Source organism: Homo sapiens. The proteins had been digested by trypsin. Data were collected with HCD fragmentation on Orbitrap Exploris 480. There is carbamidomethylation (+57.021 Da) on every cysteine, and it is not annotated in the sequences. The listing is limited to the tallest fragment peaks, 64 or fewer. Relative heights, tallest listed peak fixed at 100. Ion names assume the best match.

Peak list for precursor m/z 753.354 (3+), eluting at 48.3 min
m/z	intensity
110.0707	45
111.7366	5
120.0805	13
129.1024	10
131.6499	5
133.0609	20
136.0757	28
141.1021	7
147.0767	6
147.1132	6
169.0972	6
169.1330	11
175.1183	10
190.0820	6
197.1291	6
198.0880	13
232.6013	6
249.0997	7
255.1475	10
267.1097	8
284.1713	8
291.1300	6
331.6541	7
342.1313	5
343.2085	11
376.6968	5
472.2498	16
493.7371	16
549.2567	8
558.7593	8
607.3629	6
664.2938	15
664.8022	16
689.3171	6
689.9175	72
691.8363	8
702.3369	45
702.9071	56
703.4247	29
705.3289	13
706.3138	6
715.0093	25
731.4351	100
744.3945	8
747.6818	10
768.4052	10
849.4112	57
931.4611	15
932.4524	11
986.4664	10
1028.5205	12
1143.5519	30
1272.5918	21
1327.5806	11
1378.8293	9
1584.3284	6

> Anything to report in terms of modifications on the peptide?
None to report.

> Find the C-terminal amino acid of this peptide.
R, that is, arginine.

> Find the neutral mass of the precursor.
2257.040 Da, calculated as (m/z − 1.00728) × 3.

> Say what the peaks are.
mz,ion
110.0707,immonium H
120.0805,immonium F
136.0757,immonium Y
141.1021,int(AP-CO)
169.0972,int(AP)
175.1183,y1+
249.0997,int(EH-H2O)
255.1475,y2-NH3+
267.1097,int(EH)
342.1313,int(PDE)
343.2085,y3+
472.2498,y4+
493.7371,y8++
549.2567,y9-H2O++
664.2938,y11++
702.3369,y6+
705.3289,b12++
715.0093,y18+++
747.6818,prec-NH3+++
768.4052,b7+
849.4112,y7+
931.4611,b8+
986.4664,y8+
1028.5205,b9+
1143.5519,b10+
1272.5918,b11+
1327.5806,y11+

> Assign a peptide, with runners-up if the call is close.
DQRPLGTYPDEHFTEEAPR
Reliability: confident, 99%